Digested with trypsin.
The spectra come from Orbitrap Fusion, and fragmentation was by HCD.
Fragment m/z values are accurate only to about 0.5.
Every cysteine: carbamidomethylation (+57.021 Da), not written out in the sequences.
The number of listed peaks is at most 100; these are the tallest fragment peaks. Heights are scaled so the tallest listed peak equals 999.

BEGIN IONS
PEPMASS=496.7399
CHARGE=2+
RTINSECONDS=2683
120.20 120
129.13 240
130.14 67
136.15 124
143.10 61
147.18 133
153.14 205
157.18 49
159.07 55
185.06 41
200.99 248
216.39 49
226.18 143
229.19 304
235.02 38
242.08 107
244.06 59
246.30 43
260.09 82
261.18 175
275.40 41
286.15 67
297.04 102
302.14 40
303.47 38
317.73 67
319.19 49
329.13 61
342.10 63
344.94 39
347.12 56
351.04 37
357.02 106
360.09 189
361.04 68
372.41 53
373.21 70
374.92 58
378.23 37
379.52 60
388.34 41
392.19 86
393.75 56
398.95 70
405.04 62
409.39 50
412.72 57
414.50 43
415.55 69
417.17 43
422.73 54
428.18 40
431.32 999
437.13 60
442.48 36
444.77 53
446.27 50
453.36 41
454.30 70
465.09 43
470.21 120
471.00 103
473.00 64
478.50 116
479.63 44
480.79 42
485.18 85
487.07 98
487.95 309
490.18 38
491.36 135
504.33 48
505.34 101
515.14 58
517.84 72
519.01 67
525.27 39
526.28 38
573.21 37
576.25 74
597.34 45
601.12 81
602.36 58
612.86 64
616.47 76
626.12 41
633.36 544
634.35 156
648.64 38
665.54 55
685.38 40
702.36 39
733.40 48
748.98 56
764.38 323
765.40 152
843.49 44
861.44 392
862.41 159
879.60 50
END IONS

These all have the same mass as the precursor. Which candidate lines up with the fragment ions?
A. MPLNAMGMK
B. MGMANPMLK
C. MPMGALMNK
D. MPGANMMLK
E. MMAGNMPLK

It's C: MPMGALMNK.

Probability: 99%
Peak assignments: 147.18: y1; 261.18: y2; 392.19: y3; 505.34: y4; 576.25: y5; 633.36: y6; 764.38: y7; 861.44: y8; 431.32: y8(2+); 229.19: b2; 360.09: b3; 417.17: b4; 129.13: y1-H2O; 342.10: b3-H2O; 470.21: b5-H2O; 200.99: a2; 487.95: prec-H2O(2+); 634.35: y6 M+1; 765.40: y7 M+1; 862.41: y8 M+1